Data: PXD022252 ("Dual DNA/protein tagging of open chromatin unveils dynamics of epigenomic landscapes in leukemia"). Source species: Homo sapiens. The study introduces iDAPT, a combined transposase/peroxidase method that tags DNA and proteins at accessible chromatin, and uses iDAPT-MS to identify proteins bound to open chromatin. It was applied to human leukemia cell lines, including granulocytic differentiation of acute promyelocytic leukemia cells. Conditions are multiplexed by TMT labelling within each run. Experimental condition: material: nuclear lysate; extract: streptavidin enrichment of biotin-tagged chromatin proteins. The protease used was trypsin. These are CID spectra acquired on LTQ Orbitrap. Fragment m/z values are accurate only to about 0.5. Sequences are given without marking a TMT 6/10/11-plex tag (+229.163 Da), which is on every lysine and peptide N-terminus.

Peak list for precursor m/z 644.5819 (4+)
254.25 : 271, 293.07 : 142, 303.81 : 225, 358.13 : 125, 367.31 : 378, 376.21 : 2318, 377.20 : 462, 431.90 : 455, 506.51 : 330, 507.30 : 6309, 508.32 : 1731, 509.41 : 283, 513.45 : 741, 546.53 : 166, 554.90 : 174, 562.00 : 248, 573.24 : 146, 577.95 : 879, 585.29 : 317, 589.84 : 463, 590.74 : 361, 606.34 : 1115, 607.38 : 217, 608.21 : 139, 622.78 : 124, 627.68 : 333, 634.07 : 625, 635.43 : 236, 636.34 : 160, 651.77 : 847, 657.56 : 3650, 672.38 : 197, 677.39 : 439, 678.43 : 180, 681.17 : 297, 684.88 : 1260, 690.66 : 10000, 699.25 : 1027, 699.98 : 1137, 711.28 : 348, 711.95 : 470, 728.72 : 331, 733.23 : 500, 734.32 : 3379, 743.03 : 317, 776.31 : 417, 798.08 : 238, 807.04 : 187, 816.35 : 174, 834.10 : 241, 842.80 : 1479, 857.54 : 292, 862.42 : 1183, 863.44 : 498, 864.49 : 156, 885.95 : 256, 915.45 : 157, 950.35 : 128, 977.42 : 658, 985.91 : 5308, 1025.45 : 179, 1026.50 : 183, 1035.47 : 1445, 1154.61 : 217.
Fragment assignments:
- y1, 376.21
- y2, 507.30
- y2++, 254.25
- y3, 606.34
- y3++, 303.81
- y4, 677.39
- y9++, 589.84
- y11++, 711.28
- y13++, 857.54
- b6, 862.42
- b7, 1025.45
- b8, 1154.61
- b8++, 577.95
- b10++, 699.25
- b11++, 743.03
- b13++, 842.80
- b14++, 885.95
- b16++, 985.91
- b17++, 1035.47
- y1 13C, 377.20
- y2 13C, 508.32
- y3 13C, 607.38
- y4 13C, 678.43
- b6 13C, 863.44
Best match: GLAYVEYENESQASQAVMK, firm, 99%
Modified residues: only the fixed ones
Calculated monoisotopic mass: 2574.3041 Da
Mass error: -2.2 ppm
Explained intensity: 47%
Source protein: Spliceosome associated factor 3, U4/U6 recycling protein (SART3, Q15020)